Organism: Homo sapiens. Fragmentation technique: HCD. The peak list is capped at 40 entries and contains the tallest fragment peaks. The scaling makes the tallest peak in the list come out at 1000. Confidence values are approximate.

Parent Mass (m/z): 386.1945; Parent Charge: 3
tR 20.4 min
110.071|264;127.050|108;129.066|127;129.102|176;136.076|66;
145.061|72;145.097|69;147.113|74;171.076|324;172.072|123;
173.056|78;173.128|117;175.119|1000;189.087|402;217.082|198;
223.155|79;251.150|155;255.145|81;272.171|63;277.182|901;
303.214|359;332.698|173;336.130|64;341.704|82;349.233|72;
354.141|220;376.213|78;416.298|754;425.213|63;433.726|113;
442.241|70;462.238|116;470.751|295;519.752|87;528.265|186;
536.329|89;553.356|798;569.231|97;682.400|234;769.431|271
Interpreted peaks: 175.119 = y_1 +R, 303.214 = y_2 +K, 416.298 = y_3 +L, 553.356 = y_4 +H, 277.182 = y_4²⁺, 682.400 = y_5 +E, 341.704 = y_5²⁺, 769.431 = y_6 +S, 442.241 = y_7²⁺ +N, 470.751 = y_8²⁺ +G, 528.265 = y_9²⁺ +D, 217.082 = b_2 +TD, 536.329 = y_4-NH3, 332.698 = y_5-H2O²⁺, 376.213 = y_6-H2O²⁺, 433.726 = y_7-NH3²⁺, 462.238 = y_8-NH3²⁺, 519.752 = y_9-NH3²⁺, 189.087 = a_2, 145.061 = internal-DG-CO, 172.072 = internal-GN, 173.056 = internal-DG, 223.155 = internal-HL-CO, 251.150 = internal-HL, 336.130 = internal-SEH-H2O, 354.141 = internal-SEH, 110.071 = immonium H
Proposed sequence: TDGNSEHLKR
P(correct): 99%
Mods: none; Chemical formula: C46H77N17O18; Calculated mass: 1155.5632 Da; Intensity explained: 83%; Observed mass: 1155.562 Da; Residues whose order the peaks leave open: none